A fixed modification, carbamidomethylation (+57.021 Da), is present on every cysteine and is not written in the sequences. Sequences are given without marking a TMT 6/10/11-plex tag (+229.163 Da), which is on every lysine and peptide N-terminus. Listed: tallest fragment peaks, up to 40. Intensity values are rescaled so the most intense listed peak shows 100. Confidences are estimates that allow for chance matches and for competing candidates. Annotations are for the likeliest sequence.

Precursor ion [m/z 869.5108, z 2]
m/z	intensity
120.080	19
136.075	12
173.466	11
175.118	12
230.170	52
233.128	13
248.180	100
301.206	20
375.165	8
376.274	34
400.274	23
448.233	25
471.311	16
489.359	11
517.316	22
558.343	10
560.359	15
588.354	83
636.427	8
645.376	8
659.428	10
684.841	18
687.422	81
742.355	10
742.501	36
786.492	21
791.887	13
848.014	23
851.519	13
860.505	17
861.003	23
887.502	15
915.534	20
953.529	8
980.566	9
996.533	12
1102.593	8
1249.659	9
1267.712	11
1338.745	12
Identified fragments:
* 376.274 = y1 +K
* 489.359 = y2 +L
* 636.427 = y3 +F
* 851.519 = y5 +TN
* 980.566 = y6 +E
* 1267.712 = y9 +SSL
* 1338.745 = y10 +A
* 301.206 = b1 +A
* 400.274 = b2 +V
* 471.311 = b3 +A
* 558.343 = b4 +S
* 645.376 = b5 +S
* 887.502 = b7 +LE
* 1102.593 = b9 +TN
* 1249.659 = b10 +F
* 860.505 = p-H2O++
* 861.003 = p-NH3++
* 120.080 = imm(F)
* 230.170 = intact tag
Proposed peptides:
1) AVASSLETNFLK (confidence 99%)
Mods: only the fixed ones; Elemental formula: C73[13C]8H134N16[15N]2O23; Theoretical neutral mass: 1737.0078 Da; Error: -0.5 ppm; Intensity explained: 37%; Bond coverage: 10 of 11

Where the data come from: Sampled organism(s): Thermochaetoides thermophila. Protease for the digest: trypsin. Mass spectrometer: Q Exactive Plus. Fragmentation method: HCD.